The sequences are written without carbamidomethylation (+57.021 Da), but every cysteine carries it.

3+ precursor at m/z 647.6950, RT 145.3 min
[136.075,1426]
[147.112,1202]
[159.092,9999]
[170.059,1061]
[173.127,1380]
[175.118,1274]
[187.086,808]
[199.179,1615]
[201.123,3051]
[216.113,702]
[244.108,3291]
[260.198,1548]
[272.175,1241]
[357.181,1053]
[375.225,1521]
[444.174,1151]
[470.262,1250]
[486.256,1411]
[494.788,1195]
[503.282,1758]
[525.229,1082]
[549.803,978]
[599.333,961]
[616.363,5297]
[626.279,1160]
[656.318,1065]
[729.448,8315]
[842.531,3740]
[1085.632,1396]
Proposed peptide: ISPSDGSVLGWILLQDLK, 99%
Modifications: none
Monoisotopic mass: 1940.0619 Da
Precursor mass error: +0.7 ppm
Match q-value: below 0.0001
From protein: Glutamine cyclotransferase (LOC100812294, K7LDM2)
Explained peaks:
* 147.11 = y1
* 159.09 = immonium W
* 173.13 = a2
* 201.12 = b2
* 216.11 = internal GW-28
* 244.11 = internal GW
* 260.20 = y2
* 375.23 = y3
* 444.17 = internal PSDGS
* 470.26 = internal LLQD
* 486.26 = y4-17
* 503.28 = y4
* 599.33 = y5-17
* 616.36 = y5
* 626.28 = b7-18
* 729.45 = y6
* 842.53 = y7
* 1085.63 = y9

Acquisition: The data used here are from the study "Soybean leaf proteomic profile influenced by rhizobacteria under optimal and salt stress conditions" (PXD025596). Sample from Glycine max. Leaf protein extracted with a plant total protein kit after methanol/acetone washes, tryptic digestion, shotgun LC-MS/MS on Orbitrap, Mascot search against soybean RefSeq. The sample: material: leaf; setting: growth chamber, vermiculite; time: 28 days after planting. Digested with trypsin. The peptides were measured on Q Exactive HF.